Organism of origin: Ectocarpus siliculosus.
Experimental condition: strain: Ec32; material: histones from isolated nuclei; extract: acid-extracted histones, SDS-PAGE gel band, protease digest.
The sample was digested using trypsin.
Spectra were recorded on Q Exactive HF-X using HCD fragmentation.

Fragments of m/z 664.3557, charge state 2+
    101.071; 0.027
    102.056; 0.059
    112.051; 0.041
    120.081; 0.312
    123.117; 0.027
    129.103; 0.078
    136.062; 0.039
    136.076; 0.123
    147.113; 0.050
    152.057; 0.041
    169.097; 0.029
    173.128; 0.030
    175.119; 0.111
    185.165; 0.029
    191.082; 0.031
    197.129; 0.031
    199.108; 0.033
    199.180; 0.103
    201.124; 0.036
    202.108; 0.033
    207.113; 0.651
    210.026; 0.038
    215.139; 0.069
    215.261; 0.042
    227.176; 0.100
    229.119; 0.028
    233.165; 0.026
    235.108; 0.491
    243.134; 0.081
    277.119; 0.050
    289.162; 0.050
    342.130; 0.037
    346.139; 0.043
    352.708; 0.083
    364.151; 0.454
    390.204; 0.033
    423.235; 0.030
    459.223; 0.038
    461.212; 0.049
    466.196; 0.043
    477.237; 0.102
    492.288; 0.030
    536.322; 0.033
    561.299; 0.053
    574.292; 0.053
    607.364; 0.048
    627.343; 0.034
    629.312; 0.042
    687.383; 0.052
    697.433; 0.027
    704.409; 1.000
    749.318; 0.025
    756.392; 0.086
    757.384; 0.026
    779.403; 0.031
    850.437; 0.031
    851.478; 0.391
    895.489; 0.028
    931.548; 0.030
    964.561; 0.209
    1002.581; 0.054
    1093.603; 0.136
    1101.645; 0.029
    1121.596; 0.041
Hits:
1) SFELFPALTFR - 99%
Mods: none; Formula: C65H94N14O16; Precursor error: -0.3 ppm; Matched intensity: 71%; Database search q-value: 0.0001; Precursor neutral mass: 1326.697 Da
Peak annotations: 175.119 [y(1)]; 423.235 [y(3)]; 536.322 [y(4)]; 704.409 [y(6)]; 352.708 [y(6) 2+]; 851.478 [y(7)]; 964.561 [y(8)]; 1093.603 [y(9)]; 235.108 [b(2)]; 364.151 [b(3)]; 477.237 [b(4)]; 687.383 [y(6)-NH3]; 346.139 [b(3)-H2O]; 459.223 [b(4)-H2O]; 207.113 [a(2)]; 169.097 [internal PA]; 197.129 [internal LT-H2O]; 215.139 [internal LT]; 243.134 [internal EL]; 277.119 [internal FE]; 390.204 [internal FEL]; 102.056 [imm E]; 120.081 [imm F]